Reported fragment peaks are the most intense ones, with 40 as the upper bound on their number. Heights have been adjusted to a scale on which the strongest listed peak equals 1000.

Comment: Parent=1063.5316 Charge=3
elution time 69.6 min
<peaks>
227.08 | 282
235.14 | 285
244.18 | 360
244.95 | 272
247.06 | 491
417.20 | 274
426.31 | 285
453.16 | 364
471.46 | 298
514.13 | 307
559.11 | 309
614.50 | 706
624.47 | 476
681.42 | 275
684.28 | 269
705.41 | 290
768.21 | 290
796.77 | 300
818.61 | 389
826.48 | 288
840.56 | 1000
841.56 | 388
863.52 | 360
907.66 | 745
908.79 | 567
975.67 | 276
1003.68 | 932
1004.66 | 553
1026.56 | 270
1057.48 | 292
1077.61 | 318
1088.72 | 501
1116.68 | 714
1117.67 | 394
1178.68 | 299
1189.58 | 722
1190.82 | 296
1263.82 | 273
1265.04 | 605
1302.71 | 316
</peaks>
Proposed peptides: {"RTENLPEYIFYDGPPFATGLPHYGHILA": 0.90}
Chemical formula: C151H214N36O41
Monoisotopic mass: 3187.5767 Da
Error: -1.2 ppm
Residues the ladder does not order: R1-L5, P6-E7, Y11-A17, G19-L20, P21-G24, H25-A28
Assignments:
453.16: y(4)
559.11: b(9) 2+
614.50: b(5)
840.56: b(7)
841.56: b(7) isotope
907.66: y(8)
975.67: a(8)
1003.68: b(8)
1004.66: b(8) isotope
1077.61: y(10)
1116.68: b(9)
1117.67: b(9) isotope
1178.68: y(11)
1263.82: b(10)

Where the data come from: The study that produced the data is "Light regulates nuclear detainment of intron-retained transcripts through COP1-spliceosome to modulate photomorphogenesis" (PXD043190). This sample is of Arabidopsis thaliana origin. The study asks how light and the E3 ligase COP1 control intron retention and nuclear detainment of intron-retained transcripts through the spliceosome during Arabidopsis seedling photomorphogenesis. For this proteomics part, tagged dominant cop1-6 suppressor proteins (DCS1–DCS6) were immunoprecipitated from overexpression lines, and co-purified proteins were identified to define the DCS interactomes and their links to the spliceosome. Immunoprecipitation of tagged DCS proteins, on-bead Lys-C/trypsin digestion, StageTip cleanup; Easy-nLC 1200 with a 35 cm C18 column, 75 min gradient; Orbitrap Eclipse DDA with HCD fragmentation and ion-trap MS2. Sample conditions: genotype: DCS4 overexpression (Flag tag); treatment: immunoprecipitation bait DCS4 (Flag tag). Digestion of the proteins employed trypsin. Note that fragmentation was by HCD. MS2 resolution: low (0.5 m/z tolerance).